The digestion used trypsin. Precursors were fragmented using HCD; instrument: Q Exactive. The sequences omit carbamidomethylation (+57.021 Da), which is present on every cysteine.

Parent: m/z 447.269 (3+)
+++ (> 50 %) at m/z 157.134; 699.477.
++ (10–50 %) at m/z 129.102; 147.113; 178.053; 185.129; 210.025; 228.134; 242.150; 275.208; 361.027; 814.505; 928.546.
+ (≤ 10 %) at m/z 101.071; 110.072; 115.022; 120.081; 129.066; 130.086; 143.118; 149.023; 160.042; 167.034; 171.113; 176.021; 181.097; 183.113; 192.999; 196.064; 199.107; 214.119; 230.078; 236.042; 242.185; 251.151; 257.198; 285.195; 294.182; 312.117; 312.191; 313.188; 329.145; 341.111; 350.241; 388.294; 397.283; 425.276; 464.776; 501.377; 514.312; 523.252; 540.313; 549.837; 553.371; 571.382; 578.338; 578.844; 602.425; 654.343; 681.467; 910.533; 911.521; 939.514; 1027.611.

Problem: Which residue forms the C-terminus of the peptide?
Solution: K, lysine.

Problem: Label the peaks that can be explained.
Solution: 147.113 -> y1; 275.208 -> y2; 388.294 -> y3; 501.377 -> y4; 602.425 -> y5; 699.477 -> y6; 350.241 -> y6 2+; 814.505 -> y7; 928.546 -> y8; 464.776 -> y8 2+; 1027.611 -> y9; 514.312 -> y9 2+; 578.338 -> y11 2+; 185.129 -> b2; 242.150 -> b3; 313.188 -> b4; 129.102 -> y1-H2O; 130.086 -> y1-NH3; 257.198 -> y2-H2O; 681.467 -> y6-H2O; 910.533 -> y8-H2O; 911.521 -> y8-NH3; 157.134 -> a2; 101.071 -> GA-CO internal; 129.066 -> GA internal; 143.118 -> LG-CO internal; 171.113 -> LG internal; 181.097 -> PT-H2O internal; 199.107 -> PT internal; 214.119 -> VN internal; 228.134 -> GAV internal; 230.078 -> ND internal; 242.185 -> LK internal; 294.182 -> PTL-H2O internal; 312.191 -> PTL internal; 329.145 -> VND internal; 425.276 -> PTLL internal; 553.371 -> PTLLK internal

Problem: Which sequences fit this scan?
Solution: ALGAVNDPTLLKK
P(correct): 99%
Runners-up: none close